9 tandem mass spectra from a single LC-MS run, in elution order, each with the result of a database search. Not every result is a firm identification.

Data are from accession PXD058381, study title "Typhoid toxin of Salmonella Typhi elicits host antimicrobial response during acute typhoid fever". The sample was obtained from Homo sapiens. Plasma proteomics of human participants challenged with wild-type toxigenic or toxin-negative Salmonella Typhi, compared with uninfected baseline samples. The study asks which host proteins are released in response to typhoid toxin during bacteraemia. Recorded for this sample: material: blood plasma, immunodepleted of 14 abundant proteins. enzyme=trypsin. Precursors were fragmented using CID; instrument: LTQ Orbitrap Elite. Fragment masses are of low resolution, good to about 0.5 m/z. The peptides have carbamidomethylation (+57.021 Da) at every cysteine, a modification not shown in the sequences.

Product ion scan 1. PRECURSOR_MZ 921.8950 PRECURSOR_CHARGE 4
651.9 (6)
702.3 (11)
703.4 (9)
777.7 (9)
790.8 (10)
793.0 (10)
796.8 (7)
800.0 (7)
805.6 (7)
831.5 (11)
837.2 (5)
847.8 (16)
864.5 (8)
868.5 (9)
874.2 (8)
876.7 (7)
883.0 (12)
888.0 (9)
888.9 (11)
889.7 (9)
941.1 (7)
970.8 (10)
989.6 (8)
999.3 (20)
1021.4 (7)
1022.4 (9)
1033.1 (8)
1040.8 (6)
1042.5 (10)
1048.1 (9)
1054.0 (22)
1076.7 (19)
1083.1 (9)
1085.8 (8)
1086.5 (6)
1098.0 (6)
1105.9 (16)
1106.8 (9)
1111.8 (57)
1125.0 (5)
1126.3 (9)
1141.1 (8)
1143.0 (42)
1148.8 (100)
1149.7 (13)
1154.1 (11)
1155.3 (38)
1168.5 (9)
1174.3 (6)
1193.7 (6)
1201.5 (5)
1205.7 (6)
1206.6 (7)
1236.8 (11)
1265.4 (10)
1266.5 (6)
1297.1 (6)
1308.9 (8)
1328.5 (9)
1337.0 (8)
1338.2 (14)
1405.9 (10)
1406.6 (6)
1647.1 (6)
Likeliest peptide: SHQSSYGQHGSGSSQSSGYGQHGSSSGQTFGFGQ[Deamidated]HR (confidence 15%); SHQSSYGQHGSGSSQ[Deamidated]SSGYGQHGSSSGQTFGFGQHR (confidence 10%)
The site of the modification is ambiguous.
Ion assignments (top candidate):
ion	m/z
y6	702.3
b24³⁺ or b16-H2O²⁺	793.0
y30³⁺	999.3
y20-H2O²⁺	1033.1
b21²⁺	1048.1
y21²⁺	1085.8
y33³⁺	1111.8
y24²⁺	1236.8
y25²⁺	1265.4
y26²⁺	1308.9
y27²⁺	1337.0
y28²⁺	1405.9

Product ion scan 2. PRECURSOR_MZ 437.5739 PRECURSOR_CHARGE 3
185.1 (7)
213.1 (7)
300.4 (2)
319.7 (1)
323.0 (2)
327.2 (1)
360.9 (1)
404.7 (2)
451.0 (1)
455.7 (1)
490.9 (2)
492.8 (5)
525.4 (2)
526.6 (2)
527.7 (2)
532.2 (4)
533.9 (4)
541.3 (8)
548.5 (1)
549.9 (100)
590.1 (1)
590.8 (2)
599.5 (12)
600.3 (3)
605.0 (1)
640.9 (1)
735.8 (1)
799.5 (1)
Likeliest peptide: LVNGQSHISLS[Formyl]K (confidence 20%); LVNGQS[Formyl]HISLSK (confidence 15%); LVNGQSHIS[Formyl]LSK (confidence 5%)
The site of the modification is ambiguous.
Ion assignments (top candidate):
ion	m/z
a2	185.1
b2	213.1
y9²⁺	492.8
y10²⁺	549.9
y11²⁺ or b6	599.5

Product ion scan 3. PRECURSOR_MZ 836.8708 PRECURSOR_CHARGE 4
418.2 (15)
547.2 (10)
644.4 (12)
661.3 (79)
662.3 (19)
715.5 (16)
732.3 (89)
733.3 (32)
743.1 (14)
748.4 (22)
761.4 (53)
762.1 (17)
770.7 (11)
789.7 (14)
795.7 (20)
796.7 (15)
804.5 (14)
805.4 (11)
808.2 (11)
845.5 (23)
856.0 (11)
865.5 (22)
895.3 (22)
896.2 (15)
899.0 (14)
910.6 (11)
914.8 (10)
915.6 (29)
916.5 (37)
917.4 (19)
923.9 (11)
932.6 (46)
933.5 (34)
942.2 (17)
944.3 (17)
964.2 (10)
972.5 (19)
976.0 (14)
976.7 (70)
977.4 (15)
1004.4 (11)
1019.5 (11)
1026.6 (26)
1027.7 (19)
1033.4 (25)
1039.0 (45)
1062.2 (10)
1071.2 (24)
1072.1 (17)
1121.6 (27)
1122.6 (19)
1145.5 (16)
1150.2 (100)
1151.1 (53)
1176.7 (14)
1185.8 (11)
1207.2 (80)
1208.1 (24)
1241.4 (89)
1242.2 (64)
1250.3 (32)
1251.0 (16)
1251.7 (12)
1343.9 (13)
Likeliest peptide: MVQEQCCHSQLEELHCATGISLANEQDR via the M+1 peak (confidence 85%)
Modified residues: only the fixed ones
Calculated monoisotopic mass: 3342.4486 Da
Bond coverage: 9 of 27
Ion assignments:
ion	m/z
y3	418.2
y4	547.2
y5	661.3
y5 isotope	662.3
y6	732.3
y6 isotope	733.3
a6 or b18³⁺	748.4
y7	845.5
y8	932.6
y8 isotope	933.5
b16-H2O²⁺	1026.6
b17-H2O²⁺	1062.2
b17²⁺	1071.2
b18²⁺	1121.6
b19²⁺	1150.2
b21²⁺	1250.3

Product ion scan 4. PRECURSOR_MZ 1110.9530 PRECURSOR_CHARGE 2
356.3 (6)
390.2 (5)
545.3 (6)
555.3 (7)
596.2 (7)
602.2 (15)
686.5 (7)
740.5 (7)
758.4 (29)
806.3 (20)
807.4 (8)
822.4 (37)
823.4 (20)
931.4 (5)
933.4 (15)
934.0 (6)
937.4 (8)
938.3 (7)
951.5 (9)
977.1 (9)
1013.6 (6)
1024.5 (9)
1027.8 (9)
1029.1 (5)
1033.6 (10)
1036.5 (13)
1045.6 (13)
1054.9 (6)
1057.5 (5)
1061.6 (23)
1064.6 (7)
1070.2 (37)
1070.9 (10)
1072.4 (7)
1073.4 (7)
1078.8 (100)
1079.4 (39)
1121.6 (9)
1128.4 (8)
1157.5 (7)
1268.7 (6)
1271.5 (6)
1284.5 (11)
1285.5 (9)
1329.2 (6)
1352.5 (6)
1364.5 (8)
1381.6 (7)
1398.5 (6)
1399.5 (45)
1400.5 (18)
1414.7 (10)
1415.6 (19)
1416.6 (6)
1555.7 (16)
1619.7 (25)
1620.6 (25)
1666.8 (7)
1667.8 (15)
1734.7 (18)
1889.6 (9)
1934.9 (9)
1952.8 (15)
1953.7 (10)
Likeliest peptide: MHSMN[Deamidated]GFMYGNQPGLTM[Oxidation]CK (confidence 98%)
Modified residues: deamidation on N5 and oxidation on M17
Calculated monoisotopic mass: 2219.8931 Da
Bond coverage: 12 of 18
Ion assignments:
ion	m/z
b3	356.3
y4	555.3
b5	602.2
b7	806.3
b7 isotope	807.4
y7	822.4
y7 isotope	823.4
y8-NH3 or y16²⁺	933.4
b8	937.4
y17²⁺	977.1
y18-H2O²⁺	1036.5
y18²⁺	1045.6
y9	1064.6
a9	1072.4
y10	1121.6
b10	1157.5
b11	1271.5
y11	1284.5
y11 isotope	1285.5
b12-H2O	1381.6
y12-NH3	1398.5
b12	1399.5
b12 isotope	1400.5
y12	1415.6
y12 isotope	1416.6
y14	1619.7
y14 isotope	1620.6
b15	1666.8
y15	1734.7
y17	1952.8
y17 isotope	1953.7

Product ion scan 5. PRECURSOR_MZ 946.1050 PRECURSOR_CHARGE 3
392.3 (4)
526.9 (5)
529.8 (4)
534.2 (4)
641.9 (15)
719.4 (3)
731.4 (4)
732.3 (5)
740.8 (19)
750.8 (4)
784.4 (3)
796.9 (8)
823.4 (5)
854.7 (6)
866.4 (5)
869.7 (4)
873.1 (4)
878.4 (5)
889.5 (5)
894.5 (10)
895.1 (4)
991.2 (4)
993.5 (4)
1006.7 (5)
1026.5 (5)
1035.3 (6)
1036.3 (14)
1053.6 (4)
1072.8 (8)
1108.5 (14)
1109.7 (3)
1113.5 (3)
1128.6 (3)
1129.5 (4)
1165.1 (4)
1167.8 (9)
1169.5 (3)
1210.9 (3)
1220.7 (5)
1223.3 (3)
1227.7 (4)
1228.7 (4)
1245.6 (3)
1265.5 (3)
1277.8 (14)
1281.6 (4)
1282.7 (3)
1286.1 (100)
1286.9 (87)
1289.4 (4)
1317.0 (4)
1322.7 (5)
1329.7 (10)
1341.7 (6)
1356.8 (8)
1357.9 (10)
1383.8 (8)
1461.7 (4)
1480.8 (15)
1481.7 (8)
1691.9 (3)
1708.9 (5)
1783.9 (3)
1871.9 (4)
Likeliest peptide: HQPQEFPTYVEPTN[Deamidated]DEICEAFRK (confidence 35%)
Ion assignments:
ion	m/z
y8²⁺	526.9
y10²⁺	641.9
y12²⁺	740.8
b9	1128.6
y9	1167.8
b10	1227.7
b10 isotope	1228.7
y21²⁺	1286.1
b11	1356.8
y11	1383.8
y12	1480.8
y12 isotope	1481.7
y14-NH3	1691.9
y14	1708.9
y15	1871.9

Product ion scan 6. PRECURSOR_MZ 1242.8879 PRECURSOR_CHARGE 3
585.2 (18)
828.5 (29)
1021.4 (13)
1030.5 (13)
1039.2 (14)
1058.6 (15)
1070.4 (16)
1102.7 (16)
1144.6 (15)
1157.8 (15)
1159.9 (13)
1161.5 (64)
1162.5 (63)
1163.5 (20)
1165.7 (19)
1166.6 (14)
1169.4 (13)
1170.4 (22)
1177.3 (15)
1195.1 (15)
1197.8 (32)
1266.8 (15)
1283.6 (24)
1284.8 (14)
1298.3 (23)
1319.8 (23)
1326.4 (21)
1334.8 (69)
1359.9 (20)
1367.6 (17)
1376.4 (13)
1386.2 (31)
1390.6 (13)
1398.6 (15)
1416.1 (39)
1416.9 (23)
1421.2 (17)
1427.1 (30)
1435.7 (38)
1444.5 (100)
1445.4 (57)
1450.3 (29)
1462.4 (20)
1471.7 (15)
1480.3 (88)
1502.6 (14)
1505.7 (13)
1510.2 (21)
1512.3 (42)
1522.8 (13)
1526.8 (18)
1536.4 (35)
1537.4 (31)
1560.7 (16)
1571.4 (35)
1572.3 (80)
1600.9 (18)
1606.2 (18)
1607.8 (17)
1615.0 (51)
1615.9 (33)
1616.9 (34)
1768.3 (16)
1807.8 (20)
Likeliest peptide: LSFFCLAGYTTESGRQEEQ[Deamidated]TTCTTEGWSPEPR (confidence 20%); LSFFCLAGYTTESGRQ[Deamidated]EEQTTCTTEGWSPEPR (confidence 15%)
The site of the modification is ambiguous.
Ion assignments (top candidate):
ion	m/z
y5	585.2
y7	828.5
b18²⁺	1039.2
y9	1058.6
y20²⁺	1169.4
b22²⁺	1284.8
y11	1319.8
y23²⁺	1334.8
b12	1390.6
y24²⁺	1416.1
y25²⁺	1444.5
b25²⁺	1450.3
y26²⁺	1480.3
y27²⁺	1536.4
b27²⁺	1571.4
b28-H2O²⁺	1606.2
y28-H2O²⁺	1607.8
b28²⁺	1615.0
y31²⁺	1807.8

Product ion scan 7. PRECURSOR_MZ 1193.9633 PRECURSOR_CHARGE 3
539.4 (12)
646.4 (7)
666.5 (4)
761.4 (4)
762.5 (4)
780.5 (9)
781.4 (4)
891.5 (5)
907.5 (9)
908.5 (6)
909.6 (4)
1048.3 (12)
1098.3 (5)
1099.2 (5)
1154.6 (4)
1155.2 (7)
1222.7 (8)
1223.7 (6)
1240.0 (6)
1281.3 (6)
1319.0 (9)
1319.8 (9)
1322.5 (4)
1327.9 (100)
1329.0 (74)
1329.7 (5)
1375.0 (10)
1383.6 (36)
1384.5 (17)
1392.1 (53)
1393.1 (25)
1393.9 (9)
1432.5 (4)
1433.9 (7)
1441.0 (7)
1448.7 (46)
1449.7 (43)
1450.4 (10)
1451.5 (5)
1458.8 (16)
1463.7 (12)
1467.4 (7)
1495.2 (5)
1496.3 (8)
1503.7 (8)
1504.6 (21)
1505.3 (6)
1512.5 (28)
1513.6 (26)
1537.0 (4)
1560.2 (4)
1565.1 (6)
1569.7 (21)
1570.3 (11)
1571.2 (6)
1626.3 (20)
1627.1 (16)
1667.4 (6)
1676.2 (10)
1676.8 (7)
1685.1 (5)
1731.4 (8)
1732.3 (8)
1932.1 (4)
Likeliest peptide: QTVNLQLQPYSLVTTLN[Deamidated]SDLKYNALDLTNNGK (confidence 25%); QTVNLQLQPYSLVTTLNSDLKYNALDLTNN[Deamidated]GK (confidence 25%); QTVNLQLQPYSLVTTLNSDLKYN[Deamidated]ALDLTNNGK (confidence 15%); QTVNLQLQPYSLVTTLNSDLKYNALDLTNNGK via the M+1 peak (confidence 10%)
Ion assignments (top candidate):
ion	m/z
b5-NH3	539.4
y6	646.4
b6-H2O	666.5
y7	761.4
b7-NH3	780.5
b7-NH3 isotope	781.4
b8-H2O	907.5
y19²⁺	1048.3
y20²⁺	1098.3
y21²⁺	1154.6
y11	1222.7
y11 isotope	1223.7
y24²⁺	1327.9
y25-H2O²⁺ or y25-NH3²⁺	1383.6
y25²⁺	1392.1
y26²⁺	1448.7
b26-H2O²⁺	1458.8
y13	1463.7
y27²⁺	1512.5
y28²⁺	1569.7
y29²⁺	1626.3
y30²⁺	1676.2

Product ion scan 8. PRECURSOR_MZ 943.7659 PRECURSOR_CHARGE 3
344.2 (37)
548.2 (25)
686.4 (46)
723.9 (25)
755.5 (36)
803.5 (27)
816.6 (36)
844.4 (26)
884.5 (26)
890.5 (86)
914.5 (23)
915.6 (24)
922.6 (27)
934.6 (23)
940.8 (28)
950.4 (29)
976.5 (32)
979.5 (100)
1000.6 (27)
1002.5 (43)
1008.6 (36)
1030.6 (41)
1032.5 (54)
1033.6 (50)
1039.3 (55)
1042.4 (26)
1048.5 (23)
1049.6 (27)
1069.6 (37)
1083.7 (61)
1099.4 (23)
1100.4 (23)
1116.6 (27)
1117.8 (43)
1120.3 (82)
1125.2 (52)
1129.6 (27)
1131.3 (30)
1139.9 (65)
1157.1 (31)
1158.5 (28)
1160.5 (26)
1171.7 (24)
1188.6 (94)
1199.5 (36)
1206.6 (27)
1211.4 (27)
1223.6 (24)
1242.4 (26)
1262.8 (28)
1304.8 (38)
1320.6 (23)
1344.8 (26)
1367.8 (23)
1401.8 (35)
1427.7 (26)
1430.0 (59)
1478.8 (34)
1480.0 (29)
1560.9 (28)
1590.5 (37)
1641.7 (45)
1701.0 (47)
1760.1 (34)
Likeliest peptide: unknown

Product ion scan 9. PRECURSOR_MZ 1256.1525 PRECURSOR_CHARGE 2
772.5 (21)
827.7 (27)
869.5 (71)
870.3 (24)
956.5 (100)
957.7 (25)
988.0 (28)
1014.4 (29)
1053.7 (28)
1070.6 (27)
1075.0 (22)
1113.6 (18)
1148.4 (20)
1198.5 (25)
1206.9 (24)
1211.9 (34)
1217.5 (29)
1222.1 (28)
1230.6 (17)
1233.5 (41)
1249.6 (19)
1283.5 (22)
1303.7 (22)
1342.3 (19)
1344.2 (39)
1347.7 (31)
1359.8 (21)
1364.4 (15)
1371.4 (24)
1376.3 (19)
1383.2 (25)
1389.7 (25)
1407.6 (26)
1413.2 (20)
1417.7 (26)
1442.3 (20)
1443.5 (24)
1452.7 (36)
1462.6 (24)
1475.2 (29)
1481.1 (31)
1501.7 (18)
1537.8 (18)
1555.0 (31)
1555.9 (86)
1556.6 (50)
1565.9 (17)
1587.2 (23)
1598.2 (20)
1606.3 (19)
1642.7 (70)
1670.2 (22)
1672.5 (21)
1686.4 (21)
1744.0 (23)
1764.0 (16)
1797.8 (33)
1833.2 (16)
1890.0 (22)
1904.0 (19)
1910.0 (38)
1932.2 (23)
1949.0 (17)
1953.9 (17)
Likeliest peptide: [Formyl]-VTASDPLDTLGSEGALSPGGVASLLR (confidence 40%)
Ion assignments:
ion	m/z
y8	772.5
y9	869.5
y10	956.5
y10 isotope	957.7
a11	1070.6
b16-H2O	1537.8
b16	1555.9
y17-H2O	1565.9
b17	1642.7